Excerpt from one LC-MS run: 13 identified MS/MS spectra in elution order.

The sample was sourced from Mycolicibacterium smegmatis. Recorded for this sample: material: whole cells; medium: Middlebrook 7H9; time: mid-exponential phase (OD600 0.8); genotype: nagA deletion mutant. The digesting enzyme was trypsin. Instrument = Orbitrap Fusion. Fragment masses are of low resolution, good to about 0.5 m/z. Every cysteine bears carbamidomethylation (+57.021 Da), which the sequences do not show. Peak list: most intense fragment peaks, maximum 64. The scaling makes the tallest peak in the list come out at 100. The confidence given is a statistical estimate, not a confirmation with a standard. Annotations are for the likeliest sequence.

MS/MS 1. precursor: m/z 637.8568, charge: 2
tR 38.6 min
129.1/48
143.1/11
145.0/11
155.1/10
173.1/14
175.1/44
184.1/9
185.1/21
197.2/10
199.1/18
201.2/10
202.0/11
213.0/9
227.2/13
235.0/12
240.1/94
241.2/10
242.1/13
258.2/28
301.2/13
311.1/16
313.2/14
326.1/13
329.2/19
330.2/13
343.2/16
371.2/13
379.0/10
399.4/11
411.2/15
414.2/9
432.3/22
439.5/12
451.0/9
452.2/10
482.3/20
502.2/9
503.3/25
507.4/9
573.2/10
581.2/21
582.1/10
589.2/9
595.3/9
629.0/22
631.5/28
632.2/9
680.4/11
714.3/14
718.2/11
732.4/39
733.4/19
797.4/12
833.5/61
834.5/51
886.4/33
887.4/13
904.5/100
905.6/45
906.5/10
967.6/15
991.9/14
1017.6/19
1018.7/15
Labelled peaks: 904.5: y9, 240.1: b3-H2O, 833.5: y8, 905.6: y9 iso1, 175.1: y1, 732.4: y7, 631.5: y6, 258.2: b3, 503.3: y5, 432.3: y4, 629.0: parent-H2O^2, 1017.6: y10, 733.4: y7 iso1, 343.2: a4, 1018.7: y10 iso1, 371.2: b4, 145.0: b2, 414.2: a5 or y4-H2O
Top hit: GSLLATTQAGTVR - confident
Mass error: +0.0 ppm

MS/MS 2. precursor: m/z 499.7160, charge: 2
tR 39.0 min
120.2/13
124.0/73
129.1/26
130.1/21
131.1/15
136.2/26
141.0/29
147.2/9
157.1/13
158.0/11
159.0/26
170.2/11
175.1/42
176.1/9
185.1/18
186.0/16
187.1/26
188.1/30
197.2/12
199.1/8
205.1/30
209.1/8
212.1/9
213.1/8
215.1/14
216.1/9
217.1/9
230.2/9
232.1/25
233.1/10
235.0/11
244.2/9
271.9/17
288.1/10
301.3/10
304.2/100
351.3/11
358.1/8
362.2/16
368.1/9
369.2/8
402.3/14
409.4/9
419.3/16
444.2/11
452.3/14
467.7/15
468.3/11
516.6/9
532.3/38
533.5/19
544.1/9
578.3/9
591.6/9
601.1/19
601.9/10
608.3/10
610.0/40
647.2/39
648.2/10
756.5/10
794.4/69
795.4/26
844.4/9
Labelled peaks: 304.2: y2, 794.4: y6, 175.1: y1, 647.2: y5, 532.3: y4, 205.1: b2, 187.1: b2-H2O, 795.4: y6 iso1, 419.3: y3, 157.1: y1-H2O, 120.2: imm F, 648.2: y5 iso1
Top hit: GM(+15.99)FDLDER - confident
Mass error: -0.0 ppm

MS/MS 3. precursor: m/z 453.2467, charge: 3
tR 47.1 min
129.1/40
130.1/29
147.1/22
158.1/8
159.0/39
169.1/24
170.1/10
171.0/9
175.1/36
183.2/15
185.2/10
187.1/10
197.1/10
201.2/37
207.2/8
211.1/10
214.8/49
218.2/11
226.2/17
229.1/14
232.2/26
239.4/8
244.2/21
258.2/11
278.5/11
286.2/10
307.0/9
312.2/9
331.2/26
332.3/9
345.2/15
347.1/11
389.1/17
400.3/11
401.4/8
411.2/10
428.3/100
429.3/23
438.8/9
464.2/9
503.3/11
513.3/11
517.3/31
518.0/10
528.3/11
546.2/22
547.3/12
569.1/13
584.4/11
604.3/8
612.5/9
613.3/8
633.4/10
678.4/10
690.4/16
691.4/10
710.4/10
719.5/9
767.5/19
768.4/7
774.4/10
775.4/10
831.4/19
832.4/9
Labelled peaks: 428.3: y4, 214.8: y4^2, 175.1: y1, 331.2: y3, 232.2: y2, 429.3: y4 iso1, 546.2: b4, 831.4: b7, 584.4: y6, 411.2: y4-NH3, 286.2: b2, 774.4: b6, 832.4: b7 iso1, 158.1: y1-NH3
Top hit: ERLM(+15.99)IDGVPVGR - confident
Mass error: -0.1 ppm

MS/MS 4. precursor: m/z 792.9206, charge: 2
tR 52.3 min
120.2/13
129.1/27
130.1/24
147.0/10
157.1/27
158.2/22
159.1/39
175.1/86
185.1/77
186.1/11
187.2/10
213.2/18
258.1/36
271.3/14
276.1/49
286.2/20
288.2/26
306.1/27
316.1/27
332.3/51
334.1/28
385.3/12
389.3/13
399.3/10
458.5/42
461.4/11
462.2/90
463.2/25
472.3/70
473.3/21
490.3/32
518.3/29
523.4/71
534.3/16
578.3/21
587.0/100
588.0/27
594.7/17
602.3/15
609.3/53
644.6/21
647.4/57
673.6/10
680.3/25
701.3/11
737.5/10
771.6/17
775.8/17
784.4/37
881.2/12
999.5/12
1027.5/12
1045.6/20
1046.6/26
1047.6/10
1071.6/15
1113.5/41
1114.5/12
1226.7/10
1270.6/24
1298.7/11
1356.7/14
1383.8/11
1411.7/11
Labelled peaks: 587.0: y10^2, 175.1: y1, 185.1: b2, 472.3: y4, 458.5: y8^2, 1113.5: b10, 157.1: a2 or y1-H2O, 288.2: y2, 1270.6: y11-NH3, 473.3: y4 iso1, 644.6: y11^2, 1114.5: b10 iso1, 385.3: a4, 1027.5: y9-NH3, 701.3: y12^2, 1226.7: b11
Top hit: ALLDQEGRDDLALR - fairly confident
Mass error: -0.1 ppm

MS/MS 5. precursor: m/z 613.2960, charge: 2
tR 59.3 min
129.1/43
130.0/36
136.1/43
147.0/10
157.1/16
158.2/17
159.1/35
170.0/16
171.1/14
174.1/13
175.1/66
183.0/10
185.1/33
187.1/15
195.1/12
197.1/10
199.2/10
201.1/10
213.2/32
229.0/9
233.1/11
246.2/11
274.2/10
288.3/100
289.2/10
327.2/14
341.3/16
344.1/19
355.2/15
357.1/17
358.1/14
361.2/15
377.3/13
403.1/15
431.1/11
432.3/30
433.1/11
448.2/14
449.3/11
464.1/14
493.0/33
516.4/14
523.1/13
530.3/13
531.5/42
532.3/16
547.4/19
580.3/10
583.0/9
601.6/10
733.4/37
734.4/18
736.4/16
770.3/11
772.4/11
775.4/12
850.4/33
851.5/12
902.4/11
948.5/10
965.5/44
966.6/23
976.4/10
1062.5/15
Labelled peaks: 288.3: y2, 175.1: y1, 965.5: y8, 850.4: y7, 966.6: y8 iso1, 736.4: y6, 157.1: y1-H2O, 403.1: y3, 1062.5: y9, 516.4: y4, 530.3: b5-NH3, 851.5: y7 iso1, 233.1: a2, 948.5: y8-NH3
Top hit: YPDNGYLDLR - confident
Mass error: -0.0 ppm

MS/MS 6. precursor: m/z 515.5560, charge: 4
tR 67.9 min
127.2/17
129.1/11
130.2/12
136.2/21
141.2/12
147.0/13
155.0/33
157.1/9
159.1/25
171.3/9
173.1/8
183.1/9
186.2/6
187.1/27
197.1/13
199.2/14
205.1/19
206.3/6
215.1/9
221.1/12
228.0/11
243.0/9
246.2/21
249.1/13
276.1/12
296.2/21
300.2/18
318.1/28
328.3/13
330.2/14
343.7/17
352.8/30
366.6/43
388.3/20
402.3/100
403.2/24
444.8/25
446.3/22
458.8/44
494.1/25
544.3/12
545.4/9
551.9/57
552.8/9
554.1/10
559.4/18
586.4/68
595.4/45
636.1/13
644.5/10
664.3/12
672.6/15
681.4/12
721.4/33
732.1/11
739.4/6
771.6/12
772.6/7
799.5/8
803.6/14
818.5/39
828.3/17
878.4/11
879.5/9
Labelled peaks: 402.3: b7^2, 586.4: b11-H2O^2, 551.9: b10^2, 595.4: b5 or b11^2, 458.8: b8^2, 366.6: b6^2, 446.3: y4, 246.2: y2, 559.4: y5, 672.6: y6, 803.6: b7, 147.0: y1, 771.6: y7, 664.3: y13^2, 129.1: y1-H2O, 772.6: y7 iso1
Top hit: TRHSLHALADSVVLLTVVK - confident
Mass error: -0.0 ppm

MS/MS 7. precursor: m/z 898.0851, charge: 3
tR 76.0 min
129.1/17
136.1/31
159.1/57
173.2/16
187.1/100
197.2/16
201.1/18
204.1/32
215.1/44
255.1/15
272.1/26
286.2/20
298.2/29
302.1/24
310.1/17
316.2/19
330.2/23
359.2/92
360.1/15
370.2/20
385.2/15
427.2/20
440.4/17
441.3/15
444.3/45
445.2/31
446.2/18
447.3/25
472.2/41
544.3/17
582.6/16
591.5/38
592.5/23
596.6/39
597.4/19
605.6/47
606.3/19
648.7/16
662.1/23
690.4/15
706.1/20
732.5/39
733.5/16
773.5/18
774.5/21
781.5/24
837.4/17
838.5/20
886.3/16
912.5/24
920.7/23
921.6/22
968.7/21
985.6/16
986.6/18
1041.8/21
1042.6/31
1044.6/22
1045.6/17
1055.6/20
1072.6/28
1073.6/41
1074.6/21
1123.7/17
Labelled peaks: 187.1: b2, 359.2: b4, 159.1: a2, 472.2: b5, 732.5: y13^2, 136.1: imm Y, 447.3: y3, 302.1: b3, 838.5: y15-H2O^2, 837.4: y6, 310.1: y2, 129.1: y1-H2O, 1123.7: b22^2, 690.4: y5, 360.1: b4 iso1
Top hit: DADGIVTLTLDDPTGSANVM(+15.99)NEHYK - fairly confident
Mass error: +0.0 ppm

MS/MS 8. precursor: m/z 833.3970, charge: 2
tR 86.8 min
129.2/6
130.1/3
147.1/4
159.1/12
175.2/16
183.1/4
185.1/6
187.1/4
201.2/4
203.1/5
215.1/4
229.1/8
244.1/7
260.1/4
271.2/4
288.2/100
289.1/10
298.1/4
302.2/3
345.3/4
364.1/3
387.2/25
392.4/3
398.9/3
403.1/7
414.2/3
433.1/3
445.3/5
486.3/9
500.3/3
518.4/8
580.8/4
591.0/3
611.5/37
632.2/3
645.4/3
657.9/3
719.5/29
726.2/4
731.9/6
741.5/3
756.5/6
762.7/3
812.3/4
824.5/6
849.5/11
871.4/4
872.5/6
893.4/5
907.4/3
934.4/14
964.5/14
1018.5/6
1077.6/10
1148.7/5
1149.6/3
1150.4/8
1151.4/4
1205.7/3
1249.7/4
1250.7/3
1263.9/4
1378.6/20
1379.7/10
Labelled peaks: 288.2: y2, 611.5: y9^2, 719.5: y11^2, 387.2: y6^2, 1378.6: b11, 175.2: y1, 964.5: a8, 159.1: imm W, 1379.7: b11 iso1, 229.1: b2, 403.1: y3, 1018.5: y8-NH3, 756.5: y6-NH3, 824.5: parent-H2O^2, 893.4: b7, 445.3: b4, 1148.7: b9, 871.4: y7-NH3, 271.2: y2-NH3, 201.2: a2, 1149.6: b9 iso1, 302.2: a3, 500.3: y4-H2O
Top hit: LDTDWFDVRDDLR - confident
Mass error: -0.0 ppm

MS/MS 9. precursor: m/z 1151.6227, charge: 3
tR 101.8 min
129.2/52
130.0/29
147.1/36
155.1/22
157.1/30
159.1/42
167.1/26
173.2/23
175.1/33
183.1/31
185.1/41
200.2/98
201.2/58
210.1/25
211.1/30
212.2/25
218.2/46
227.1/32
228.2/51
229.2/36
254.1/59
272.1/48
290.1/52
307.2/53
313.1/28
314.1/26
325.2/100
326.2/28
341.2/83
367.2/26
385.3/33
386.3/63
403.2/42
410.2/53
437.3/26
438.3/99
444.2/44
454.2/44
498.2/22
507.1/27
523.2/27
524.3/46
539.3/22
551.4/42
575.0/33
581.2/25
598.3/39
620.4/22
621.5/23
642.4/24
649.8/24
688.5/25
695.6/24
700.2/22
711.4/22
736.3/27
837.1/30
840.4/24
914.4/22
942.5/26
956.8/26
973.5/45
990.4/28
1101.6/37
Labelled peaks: 386.3: y4, 129.2: b2, 973.5: y9, 551.4: y11^2, 598.3: y6, 1101.6: y11, 575.0: b12^2, 175.1: y1, 736.3: b8-NH3, 711.4: y7
Top hit: GAQGVLQVGPLKPSLNQTLVSTYGAYVLPDGPGR - fairly confident
Mass error: -0.0 ppm

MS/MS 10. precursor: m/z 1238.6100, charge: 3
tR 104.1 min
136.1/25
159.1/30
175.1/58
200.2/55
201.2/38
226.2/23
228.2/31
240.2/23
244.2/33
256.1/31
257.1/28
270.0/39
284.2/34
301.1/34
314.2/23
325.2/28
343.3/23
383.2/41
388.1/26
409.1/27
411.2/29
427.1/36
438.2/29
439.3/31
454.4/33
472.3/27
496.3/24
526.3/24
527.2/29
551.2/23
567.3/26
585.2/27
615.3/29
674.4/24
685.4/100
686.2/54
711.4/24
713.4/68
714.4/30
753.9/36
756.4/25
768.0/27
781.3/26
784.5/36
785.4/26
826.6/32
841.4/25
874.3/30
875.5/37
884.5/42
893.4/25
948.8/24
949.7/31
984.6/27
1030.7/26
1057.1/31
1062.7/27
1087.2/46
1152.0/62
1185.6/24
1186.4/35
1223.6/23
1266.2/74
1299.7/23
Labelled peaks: 685.4: y7, 200.2: b2, 686.2: y7 iso1, 1087.2: b18^2, 884.5: b15^2, 784.5: y8, 301.1: y3, 244.2: y2, 159.1: imm W, 984.6: y10, 388.1: b4 or y4, 1030.7: b17^2, 136.1: imm Y, 711.4: b6, 948.8: b16^2, 343.3: y7^2, 240.2: b3-NH3, 226.2: y2-H2O, 1299.7: y13
Top hit: AQGMWHDPEREPVFSEYLELDLSTVVPSISGPK - confident
Mass error: -0.0 ppm

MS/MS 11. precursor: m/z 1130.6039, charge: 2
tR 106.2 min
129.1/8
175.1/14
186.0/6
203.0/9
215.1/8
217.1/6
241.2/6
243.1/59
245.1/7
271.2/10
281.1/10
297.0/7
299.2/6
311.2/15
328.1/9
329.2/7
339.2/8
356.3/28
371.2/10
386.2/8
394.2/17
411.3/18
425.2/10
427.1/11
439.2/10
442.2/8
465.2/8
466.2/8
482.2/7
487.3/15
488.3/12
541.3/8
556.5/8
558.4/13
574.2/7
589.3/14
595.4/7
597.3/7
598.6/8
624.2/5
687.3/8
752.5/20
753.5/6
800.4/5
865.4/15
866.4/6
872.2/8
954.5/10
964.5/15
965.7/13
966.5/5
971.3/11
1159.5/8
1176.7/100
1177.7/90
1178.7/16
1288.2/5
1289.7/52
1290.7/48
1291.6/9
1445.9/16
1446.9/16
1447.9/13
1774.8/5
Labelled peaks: 1176.7: y10, 1177.7: y10 iso1, 243.1: b3, 1289.7: y11, 1290.7: y11 iso1, 356.3: b4, 752.5: y6, 1446.9: y13 iso1, 1445.9: y13, 964.5: y8, 487.3: b5, 865.4: y7, 175.1: y1, 589.3: y5, 558.4: b6, 971.3: b10, 271.2: y2-NH3, 954.5: b10-NH3, 328.1: a4, 687.3: b7, 872.2: b9, 339.2: b4-NH3, 215.1: a3, 541.3: b6-NH3, 753.5: y6 iso1, 866.4: y7 iso1
Top hit: GGQLMAEQGVLPDVLYTSLLR - confident
Mass error: -0.0 ppm

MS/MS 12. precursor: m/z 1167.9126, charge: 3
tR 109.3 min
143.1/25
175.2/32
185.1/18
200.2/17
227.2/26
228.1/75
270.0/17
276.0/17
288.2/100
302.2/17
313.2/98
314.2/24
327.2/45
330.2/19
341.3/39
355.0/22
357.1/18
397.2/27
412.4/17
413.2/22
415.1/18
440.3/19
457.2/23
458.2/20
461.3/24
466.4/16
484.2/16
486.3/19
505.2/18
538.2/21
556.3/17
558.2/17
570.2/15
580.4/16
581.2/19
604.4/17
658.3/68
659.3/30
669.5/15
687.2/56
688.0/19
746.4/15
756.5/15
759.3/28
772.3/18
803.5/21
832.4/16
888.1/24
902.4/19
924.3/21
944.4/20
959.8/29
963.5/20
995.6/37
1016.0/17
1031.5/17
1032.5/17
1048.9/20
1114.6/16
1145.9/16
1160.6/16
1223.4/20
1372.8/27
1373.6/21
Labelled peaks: 288.2: y2, 313.2: a4, 228.1: b3, 658.3: y6, 687.2: y13^2, 341.3: b4, 175.2: y1, 659.3: y6 iso1, 759.3: y7, 1372.8: y13, 143.1: a2, 1373.6: y13 iso1, 1223.4: y23^2, 944.4: y9, 902.4: y17^2, 440.3: b5, 486.3: y4-H2O, 200.2: a3, 1016.0: y19^2, 1031.5: y10, 580.4: b7-H2O, 1160.6: y11, 669.5: b8
Top hit: LGGIVGTAFQIADDIIDIDSDPDESGKTPGTDLR - fairly confident
Mass error: +0.0 ppm

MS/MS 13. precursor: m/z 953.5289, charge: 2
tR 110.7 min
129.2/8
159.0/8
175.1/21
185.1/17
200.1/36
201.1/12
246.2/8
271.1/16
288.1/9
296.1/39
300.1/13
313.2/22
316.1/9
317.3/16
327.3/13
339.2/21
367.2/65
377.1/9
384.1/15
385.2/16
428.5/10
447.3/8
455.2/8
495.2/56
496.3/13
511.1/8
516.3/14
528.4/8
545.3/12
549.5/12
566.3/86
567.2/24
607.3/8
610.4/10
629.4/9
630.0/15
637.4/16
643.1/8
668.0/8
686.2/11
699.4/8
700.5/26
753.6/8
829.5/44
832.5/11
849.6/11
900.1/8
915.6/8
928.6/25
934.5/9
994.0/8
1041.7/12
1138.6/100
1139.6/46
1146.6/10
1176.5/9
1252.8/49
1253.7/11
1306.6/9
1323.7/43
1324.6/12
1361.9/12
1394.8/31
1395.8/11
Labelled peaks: 1138.6: y11, 566.3: b6-NH3, 367.2: b4-NH3, 495.2: b5-NH3, 1252.8: y12, 1139.6: y11 iso1, 829.5: y8, 1323.7: y13, 296.1: b3-NH3, 200.1: b2, 1394.8: y14, 700.5: y7, 928.6: y9, 567.2: b6-NH3 iso1, 313.2: b3, 175.1: y1, 317.3: y3, 637.4: b7-NH3, 384.1: b4, 516.3: y5, 300.1: y3-NH3, 496.3: b5-NH3 iso1, 1041.7: y10, 1324.6: y13 iso1, 1395.8: y14 iso1, 1253.7: y12 iso1, 629.4: y6, 246.2: y2
Top hit: QALAQAANPLVEALAQAAR - confident
Mass error: +0.0 ppm